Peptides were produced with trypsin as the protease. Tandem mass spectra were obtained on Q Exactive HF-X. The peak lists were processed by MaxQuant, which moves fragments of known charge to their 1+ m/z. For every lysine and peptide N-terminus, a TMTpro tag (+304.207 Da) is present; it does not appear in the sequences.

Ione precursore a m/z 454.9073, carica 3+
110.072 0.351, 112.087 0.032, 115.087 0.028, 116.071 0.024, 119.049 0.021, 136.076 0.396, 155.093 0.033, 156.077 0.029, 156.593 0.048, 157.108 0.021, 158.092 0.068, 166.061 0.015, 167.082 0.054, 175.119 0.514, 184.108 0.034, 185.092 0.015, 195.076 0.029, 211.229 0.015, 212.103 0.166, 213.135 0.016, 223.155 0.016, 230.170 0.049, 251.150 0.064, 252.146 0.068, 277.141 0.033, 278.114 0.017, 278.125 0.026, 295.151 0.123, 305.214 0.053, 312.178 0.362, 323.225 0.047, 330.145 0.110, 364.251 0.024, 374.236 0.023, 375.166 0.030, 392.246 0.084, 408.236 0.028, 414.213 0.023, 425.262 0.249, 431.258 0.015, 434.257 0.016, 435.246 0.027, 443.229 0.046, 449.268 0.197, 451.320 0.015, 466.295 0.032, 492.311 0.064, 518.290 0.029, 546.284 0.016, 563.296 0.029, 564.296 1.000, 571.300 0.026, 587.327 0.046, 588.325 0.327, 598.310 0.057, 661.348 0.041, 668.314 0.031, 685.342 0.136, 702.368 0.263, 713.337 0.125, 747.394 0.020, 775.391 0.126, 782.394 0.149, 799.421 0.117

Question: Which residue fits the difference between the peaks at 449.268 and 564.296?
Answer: It works out to 115.028, which fits aspartate (D) (residue mass 115.027).

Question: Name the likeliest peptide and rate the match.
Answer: SGDPNYLHR (99%)

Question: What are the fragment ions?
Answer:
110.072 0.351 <immonium H>, 112.087 0.032 <immonium R-NH3>, 115.087 0.028 <unknown>, 116.071 0.024 <unknown>, 119.049 0.021 <unknown>, 136.076 0.396 <immonium Y>, 155.093 0.033 <unknown>, 156.077 0.029 <unknown>, 156.593 0.048 <y2++>, 157.108 0.021 <y1-H2O>, 158.092 0.068 <y1-NH3>, 166.061 0.015 <unknown>, 167.082 0.054 <unknown>, 175.119 0.514 <y1>, 184.108 0.034 <int(PN-CO)>, 185.092 0.015 <unknown>, 195.076 0.029 <unknown>, 211.229 0.015 <unknown>, 212.103 0.166 <int(PN)>, 213.135 0.016 <y3++>, 223.155 0.016 <int(LH-CO)>, 230.170 0.049 <unknown>, 251.150 0.064 <int(LH)>, 252.146 0.068 <unknown>, 277.141 0.033 <unknown>, 278.114 0.017 <int(NY)>, 278.125 0.026 <unknown>, 295.151 0.123 <y2-NH3>, 305.214 0.053 <intact tag>, 312.178 0.362 <y2>, 323.225 0.047 <unknown>, 330.145 0.110 <unknown>, 364.251 0.024 <a1>, 374.236 0.023 <unknown>, 375.166 0.030 <int(PNY)>, 392.246 0.084 <b1>, 408.236 0.028 <y3-NH3>, 414.213 0.023 <int(YLH)>, 425.262 0.249 <y3>, 431.258 0.015 <b2-H2O>, 434.257 0.016 <unknown>, 435.246 0.027 <unknown>, 443.229 0.046 <unknown>, 449.268 0.197 <b2>, 451.320 0.015 <unknown>, 466.295 0.032 <unknown>, 492.311 0.064 <unknown>, 518.290 0.029 <unknown>, 546.284 0.016 <b3-H2O>, 563.296 0.029 <unknown>, 564.296 1.000 <b3>, 571.300 0.026 <y4-NH3>, 587.327 0.046 <unknown>, 588.325 0.327 <y4>, 598.310 0.057 <unknown>, 661.348 0.041 <b4>, 668.314 0.031 <unknown>, 685.342 0.136 <y5-NH3>, 702.368 0.263 <y5>, 713.337 0.125 <unknown>, 747.394 0.020 <a5>, 775.391 0.126 <b5>, 782.394 0.149 <y6-NH3>, 799.421 0.117 <y6>

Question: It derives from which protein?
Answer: Serine/threonine-protein phosphatase 2A 65 kDa regulatory subunit A alpha isoform (PPP2R1A, P30153), residues 490 to 498.

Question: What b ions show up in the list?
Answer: b1, b2, b3, b4 and b5.

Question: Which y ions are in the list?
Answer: y1, y2, y3, y4, y5 and y6.